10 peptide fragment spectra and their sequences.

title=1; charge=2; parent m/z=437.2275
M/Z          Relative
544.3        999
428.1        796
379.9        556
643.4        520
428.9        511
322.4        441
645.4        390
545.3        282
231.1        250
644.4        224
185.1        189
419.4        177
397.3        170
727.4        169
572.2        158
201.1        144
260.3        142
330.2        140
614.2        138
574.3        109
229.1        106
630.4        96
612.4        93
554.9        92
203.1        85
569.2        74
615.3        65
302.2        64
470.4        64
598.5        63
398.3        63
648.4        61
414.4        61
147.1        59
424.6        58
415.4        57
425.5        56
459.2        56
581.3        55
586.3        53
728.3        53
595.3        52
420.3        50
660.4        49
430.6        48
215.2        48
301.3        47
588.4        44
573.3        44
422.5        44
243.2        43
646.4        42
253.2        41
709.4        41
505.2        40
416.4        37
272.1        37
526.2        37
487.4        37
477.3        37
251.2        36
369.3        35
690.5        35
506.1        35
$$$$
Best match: DDVFHLK (0.99)
Precursor error: +1.4 ppm
Peak assignments:
147.1 y1 +K
260.3 y2 +L
397.3 y3 +H
544.3 y4 +F
643.4 y5 +V
322.4 y5++
379.9 y6++ +D
231.1 b2 +DD
330.2 b3 +V
477.3 b4 +F
614.2 b5 +H
727.4 b6 +L
243.2 y2-NH3
459.2 b4-H2O
709.4 b6-H2O
203.1 a2
302.2 a3
586.3 a5
428.1 precursor-H2O++
398.3 y3 13C
545.3 y4 13C
615.3 b5 13C
644.4 y5 13C
728.3 b6 13C

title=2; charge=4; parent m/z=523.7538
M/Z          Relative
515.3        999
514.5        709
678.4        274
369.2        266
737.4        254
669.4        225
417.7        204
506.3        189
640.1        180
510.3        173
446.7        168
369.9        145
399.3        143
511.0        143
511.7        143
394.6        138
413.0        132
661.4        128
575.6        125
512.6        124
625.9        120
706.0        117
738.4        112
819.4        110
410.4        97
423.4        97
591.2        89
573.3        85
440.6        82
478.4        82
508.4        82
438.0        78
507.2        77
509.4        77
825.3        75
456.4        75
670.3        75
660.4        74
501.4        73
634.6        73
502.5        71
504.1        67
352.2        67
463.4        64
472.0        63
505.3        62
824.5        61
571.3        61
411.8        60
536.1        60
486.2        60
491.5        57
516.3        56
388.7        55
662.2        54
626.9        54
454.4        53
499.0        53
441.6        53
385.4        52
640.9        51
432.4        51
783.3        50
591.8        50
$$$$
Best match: HKPDGFDQQQSSPLNTHR (0.99)
Precursor error: -1.0 ppm
Peak assignments:
413.0 y3 +THR
737.4 y6 +PLN
369.2 y6++
706.0 y12++
399.3 b7++
591.2 b10++ +QQQ
678.4 b12++ +SS
640.1 y5 or b17+++
738.4 y6 13C

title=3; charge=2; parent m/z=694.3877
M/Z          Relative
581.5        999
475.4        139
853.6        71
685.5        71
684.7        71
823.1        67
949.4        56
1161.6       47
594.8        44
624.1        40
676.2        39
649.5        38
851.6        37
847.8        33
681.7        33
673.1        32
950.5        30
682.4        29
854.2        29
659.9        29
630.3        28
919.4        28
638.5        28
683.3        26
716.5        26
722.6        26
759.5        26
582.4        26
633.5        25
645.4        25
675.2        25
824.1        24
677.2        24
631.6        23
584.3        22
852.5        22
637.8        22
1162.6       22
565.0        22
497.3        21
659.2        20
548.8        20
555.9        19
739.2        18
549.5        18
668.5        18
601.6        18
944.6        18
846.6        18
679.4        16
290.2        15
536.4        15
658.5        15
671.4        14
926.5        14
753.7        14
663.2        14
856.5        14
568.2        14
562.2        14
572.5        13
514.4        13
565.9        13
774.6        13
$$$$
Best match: ILPDPLEVQHAR (0.90)
Precursor error: -0.8 ppm
Peak assignments:
949.4 y8
475.4 y8++
1161.6 y10 +PD
581.5 y10++
649.5 b6
685.5 precursor-H2O++
950.5 y8 13C
1162.6 y10 13C

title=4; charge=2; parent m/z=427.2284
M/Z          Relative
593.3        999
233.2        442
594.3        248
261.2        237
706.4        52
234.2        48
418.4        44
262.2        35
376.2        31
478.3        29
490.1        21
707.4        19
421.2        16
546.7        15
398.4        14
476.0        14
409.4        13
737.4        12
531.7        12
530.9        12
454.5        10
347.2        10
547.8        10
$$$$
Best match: FIDMSLK (0.99)
Precursor error: +0.8 ppm
Peak assignments:
347.2 y3 +SLK
478.3 y4 +M
593.3 y5 +D
706.4 y6 +I
261.2 b2 +FI
376.2 b3 +D
233.2 a2
418.4 precursor-H2O++

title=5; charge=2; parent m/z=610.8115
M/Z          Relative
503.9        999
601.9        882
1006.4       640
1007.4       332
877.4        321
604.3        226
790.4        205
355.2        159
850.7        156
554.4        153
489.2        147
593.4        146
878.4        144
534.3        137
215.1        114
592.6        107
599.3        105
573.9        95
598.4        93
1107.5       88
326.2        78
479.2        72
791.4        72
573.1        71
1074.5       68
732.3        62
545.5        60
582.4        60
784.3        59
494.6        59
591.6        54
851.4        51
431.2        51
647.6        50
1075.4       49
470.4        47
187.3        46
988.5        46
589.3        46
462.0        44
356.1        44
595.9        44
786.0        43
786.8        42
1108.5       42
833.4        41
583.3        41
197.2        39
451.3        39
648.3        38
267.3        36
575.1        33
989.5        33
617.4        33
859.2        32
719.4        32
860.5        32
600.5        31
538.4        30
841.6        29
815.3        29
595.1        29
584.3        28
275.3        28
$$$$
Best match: ITESWDTLQK (0.99)
Precursor error: -0.0 ppm
Peak assignments:
489.2 y4
604.3 y5 +D
790.4 y6 +W
877.4 y7 +S
1006.4 y8 +E
503.9 y8++
1107.5 y9 +T
554.4 y9++
215.1 b2 +IT
431.2 b4 +ES
617.4 b5 +W
732.3 b6 +D
833.4 b7 +T
1074.5 b9 +LQ
988.5 y8-H2O
197.2 b2-H2O
326.2 b3-H2O
599.3 b5-H2O
815.3 b7-H2O
187.3 a2
589.3 a5
601.9 precursor-H2O++
791.4 y6 13C
878.4 y7 13C
1007.4 y8 13C
1075.4 b9 13C
1108.5 y9 13C

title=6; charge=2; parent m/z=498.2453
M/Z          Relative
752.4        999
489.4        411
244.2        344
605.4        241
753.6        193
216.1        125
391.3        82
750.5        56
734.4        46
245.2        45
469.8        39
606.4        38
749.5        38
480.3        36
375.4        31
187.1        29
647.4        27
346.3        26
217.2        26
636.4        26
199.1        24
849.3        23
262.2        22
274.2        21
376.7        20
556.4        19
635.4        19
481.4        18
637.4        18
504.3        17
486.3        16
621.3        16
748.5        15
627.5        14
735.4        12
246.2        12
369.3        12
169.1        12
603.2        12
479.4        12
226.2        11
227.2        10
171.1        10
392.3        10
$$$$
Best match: GWFTEIDK (0.99)
Precursor error: +0.1 ppm
Peak assignments:
262.2 y2 +DK
375.4 y3 +I
605.4 y5 +TE
752.4 y6 +F
469.8 y7++ +W
244.2 b2 +GW
391.3 b3 +F
621.3 b5 +TE
849.3 b7 +ID
216.1 a2
489.4 precursor-H2O++
392.3 b3 13C
606.4 y5 13C
753.6 y6 13C

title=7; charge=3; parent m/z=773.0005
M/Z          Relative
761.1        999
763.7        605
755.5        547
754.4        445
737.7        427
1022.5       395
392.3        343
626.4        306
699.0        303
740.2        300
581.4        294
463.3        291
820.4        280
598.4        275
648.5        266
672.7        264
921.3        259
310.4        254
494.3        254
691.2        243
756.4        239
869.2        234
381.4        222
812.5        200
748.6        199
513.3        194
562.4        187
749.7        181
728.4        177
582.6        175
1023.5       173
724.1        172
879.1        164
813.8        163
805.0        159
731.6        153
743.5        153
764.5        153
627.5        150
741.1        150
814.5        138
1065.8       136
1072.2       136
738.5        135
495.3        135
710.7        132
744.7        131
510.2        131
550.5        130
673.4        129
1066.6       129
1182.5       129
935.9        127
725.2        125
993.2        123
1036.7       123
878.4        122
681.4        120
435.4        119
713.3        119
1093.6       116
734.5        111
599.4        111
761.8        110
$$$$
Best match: HVEADEMGPTDITTEENDSAR (0.99)
Precursor error: -0.7 ppm
Peak assignments:
562.4 y5
691.2 y6 +E
820.4 y7 +E
921.3 y8 +T
1022.5 y9 +T
681.4 b6
869.2 b8 +MG
435.4 b8++
1182.5 b11 +PTD
648.5 b12++ +I
699.0 b13++ +T
813.8 b15++ +TE
878.4 b16++ +E
993.2 b18++ +ND
1036.7 b19++ +S
1072.2 b20++ +A
740.2 b14-H2O++
805.0 b15-H2O++
1023.5 y9 13C

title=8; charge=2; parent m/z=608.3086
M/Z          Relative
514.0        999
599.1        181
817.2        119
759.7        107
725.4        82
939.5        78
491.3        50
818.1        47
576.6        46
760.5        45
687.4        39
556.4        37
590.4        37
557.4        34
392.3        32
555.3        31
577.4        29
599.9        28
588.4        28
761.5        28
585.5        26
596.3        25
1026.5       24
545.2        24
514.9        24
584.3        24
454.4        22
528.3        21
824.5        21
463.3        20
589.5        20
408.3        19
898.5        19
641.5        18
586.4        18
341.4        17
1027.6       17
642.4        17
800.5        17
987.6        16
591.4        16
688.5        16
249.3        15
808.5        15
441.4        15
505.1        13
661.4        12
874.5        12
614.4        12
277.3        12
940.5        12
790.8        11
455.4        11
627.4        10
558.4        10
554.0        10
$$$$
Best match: IYDVLGFC(cam)TK (0.99)
Precursor error: +1.7 ppm
Peak assignments:
555.3 y4
725.4 y6 +LG
824.5 y7 +V
939.5 y8 +D
392.3 b3 +IYD
491.3 b4 +V
463.3 a4
599.1 precursor-H2O++
940.5 y8 13C

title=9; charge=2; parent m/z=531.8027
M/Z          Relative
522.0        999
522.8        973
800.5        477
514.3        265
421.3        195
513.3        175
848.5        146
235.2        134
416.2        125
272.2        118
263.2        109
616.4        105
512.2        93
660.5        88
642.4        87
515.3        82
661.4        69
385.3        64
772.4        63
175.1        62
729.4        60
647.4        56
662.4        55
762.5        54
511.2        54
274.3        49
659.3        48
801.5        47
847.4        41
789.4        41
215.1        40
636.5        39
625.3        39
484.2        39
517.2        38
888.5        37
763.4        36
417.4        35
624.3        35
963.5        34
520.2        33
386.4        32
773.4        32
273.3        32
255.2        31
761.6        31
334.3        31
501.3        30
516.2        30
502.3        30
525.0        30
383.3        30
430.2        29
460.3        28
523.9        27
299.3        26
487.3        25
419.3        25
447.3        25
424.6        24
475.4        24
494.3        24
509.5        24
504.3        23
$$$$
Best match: VDSNLLFVR (0.99)
Precursor error: +3.7 ppm
Peak assignments:
175.1 y1 +R
421.3 y3 +FV
647.4 y5 +LL
761.6 y6 +N
848.5 y7 +S
963.5 y8 +D
215.1 b2 +VD
416.2 b4 +SN
642.4 b6 +LL
789.4 b7 +F
888.5 b8 +V
511.2 b5-H2O
512.2 b5-NH3
624.3 b6-H2O
625.3 b6-NH3
772.4 b7-NH3
417.4 b4 13C
773.4 b7-NH3 13C

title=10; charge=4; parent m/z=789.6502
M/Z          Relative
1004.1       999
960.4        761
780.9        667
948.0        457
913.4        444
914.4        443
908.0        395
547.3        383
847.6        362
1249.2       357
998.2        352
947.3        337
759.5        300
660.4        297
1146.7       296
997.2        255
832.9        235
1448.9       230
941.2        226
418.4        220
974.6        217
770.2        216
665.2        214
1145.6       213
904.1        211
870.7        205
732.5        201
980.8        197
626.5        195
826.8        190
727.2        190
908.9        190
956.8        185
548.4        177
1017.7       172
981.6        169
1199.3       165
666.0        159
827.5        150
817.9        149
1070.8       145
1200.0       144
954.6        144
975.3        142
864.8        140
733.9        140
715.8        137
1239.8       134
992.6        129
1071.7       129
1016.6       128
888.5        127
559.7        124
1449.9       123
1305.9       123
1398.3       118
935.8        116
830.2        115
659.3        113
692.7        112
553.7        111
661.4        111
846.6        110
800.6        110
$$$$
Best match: TDTVLPIHAEAPAFTEMSVEQEVLETGIK (0.99)
Precursor error: -0.9 ppm
Peak assignments:
418.4 y4
547.3 y5 +E
660.4 y6 +L
759.5 y7 +V
888.5 y8 +E
1016.6 y9 +Q
1145.6 y10 +E
980.8 y27+++
732.5 b14++
847.6 b16++ +TE
913.4 b17++ +M
956.8 b18++ +S
1070.8 b20++ +VE
1199.3 b22++ +QE
1448.9 b27++
904.1 b17-H2O++
997.2 b19-H2O++
1239.8 b23-H2O++
548.4 y5 13C
661.4 y6 13C

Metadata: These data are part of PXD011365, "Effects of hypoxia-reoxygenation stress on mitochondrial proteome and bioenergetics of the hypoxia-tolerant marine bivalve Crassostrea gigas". The sample comes from Magallana gigas. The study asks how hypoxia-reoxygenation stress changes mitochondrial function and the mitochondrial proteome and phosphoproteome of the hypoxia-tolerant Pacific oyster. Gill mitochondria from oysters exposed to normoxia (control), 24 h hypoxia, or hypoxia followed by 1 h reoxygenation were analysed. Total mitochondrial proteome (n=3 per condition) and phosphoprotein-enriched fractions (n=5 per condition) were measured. Digestion protease: trypsin. MS2 resolution: low (0.5 m/z tolerance).